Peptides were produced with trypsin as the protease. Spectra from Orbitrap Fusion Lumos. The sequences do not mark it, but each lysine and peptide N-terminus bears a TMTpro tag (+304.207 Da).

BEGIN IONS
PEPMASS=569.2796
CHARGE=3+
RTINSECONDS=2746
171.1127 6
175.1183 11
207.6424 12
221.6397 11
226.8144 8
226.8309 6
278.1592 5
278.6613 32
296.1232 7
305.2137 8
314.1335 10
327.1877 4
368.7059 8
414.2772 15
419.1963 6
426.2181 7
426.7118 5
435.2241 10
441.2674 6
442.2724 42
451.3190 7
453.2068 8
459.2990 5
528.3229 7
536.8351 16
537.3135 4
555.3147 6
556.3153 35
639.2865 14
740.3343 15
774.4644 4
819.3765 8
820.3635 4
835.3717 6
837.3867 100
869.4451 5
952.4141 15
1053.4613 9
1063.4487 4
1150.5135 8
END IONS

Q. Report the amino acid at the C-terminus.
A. That is arginine (R).

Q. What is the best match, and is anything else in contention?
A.
- HNPTDPTWYDR (prob. 99%)

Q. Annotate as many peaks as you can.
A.
y6	837.3867
b1	442.2724
b2	556.3153
b2(2+)	278.6613
y5	740.3343
y7	952.4141
a1	414.2772
y4	639.2865
y1	175.1183
b1(2+)	221.6397
int(PTD)	314.1335
b5(2+)	435.2241
y8	1053.4613
y6-H2O	819.3765
y3	453.2068
b4-H2O(2+)	368.7059
y9	1150.5135
cleaved tag	305.2137
int(PTD-H2O)	296.1232
a2	528.3229
b5-H2O(2+)	426.2181
y6(2+)	419.1963
b5	869.4451
b5-NH3(2+)	426.7118
y6-NH3	820.3635
b3(2+)	327.1877

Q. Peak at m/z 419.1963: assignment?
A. m/z: 419.1963 | Ion: y6(2+) | Description: the last 6 residues (PTWYDR), charge 2+

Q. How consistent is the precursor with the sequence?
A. The calculated m/z equals 569.2800; accordingly, the error equals -0.6 ppm.

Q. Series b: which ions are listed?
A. b1, b2, b3 and b5.